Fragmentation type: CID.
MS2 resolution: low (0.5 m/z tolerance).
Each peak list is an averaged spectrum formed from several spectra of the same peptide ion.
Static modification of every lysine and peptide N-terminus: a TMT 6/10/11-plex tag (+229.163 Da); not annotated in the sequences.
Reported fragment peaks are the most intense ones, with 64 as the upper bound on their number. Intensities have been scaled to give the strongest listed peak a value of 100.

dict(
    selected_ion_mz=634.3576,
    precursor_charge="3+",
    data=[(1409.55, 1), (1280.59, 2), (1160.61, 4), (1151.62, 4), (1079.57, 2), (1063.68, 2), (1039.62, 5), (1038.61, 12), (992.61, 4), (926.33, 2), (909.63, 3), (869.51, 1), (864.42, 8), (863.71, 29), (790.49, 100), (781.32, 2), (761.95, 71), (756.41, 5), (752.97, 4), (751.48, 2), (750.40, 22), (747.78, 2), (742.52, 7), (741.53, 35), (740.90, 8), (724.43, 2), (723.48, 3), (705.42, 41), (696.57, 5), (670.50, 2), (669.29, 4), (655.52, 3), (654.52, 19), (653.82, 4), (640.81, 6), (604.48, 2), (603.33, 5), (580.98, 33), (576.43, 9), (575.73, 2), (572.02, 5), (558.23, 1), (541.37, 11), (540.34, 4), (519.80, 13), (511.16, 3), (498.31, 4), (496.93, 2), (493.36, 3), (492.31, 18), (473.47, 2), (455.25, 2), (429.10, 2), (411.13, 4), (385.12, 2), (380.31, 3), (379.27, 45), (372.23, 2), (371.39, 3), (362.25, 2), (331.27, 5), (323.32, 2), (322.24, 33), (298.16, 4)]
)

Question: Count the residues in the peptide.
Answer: The peptide is 15 residues long.

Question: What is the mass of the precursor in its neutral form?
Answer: With 1.00728 as the proton mass, (m/z − 1.00728) × 3 = 1900.051 Da.

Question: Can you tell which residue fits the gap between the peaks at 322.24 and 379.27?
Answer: Spacing 57.03 -> glycine (G), residue mass 57.02.

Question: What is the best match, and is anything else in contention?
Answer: TPILSPAELEEIGFR (99%)

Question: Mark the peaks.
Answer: {"b(13)++": 790.49, "b(12)++": 761.95, "y(3)": 379.27, "b(11)++": 705.42, "b(5)": 741.53, "y(2)": 322.24, "y(10)++": 580.98, "y(6)": 750.40, "b(4)": 654.52, "y(4)": 492.31, "b(8)++": 519.80, "b(8)": 1038.61, "b(3)": 541.37, "b(9)++": 576.43, "b(14)++": 864.42, "b(5) iso1": 742.52, "b(8) iso1": 1039.62, "y(10)-H2O++": 572.02, "b(1)": 331.27, "y(5)-H2O": 603.33, "b(11)-H2O++": 696.57, "b(9)": 1151.62, "y(10)": 1160.61, "y(8)": 992.61, "b(12)-H2O++": 752.97, "b(5)-H2O": 723.48, "y(3) iso1": 380.31, "b(7)": 909.63, "y(4) iso1": 493.36, "b(4) iso1": 655.52, "b(7)++": 455.25, "y(6) iso1": 751.48, "b(5)-H2O iso1": 724.43, "y(5)-H2O iso1": 604.48, "y(9)": 1063.68}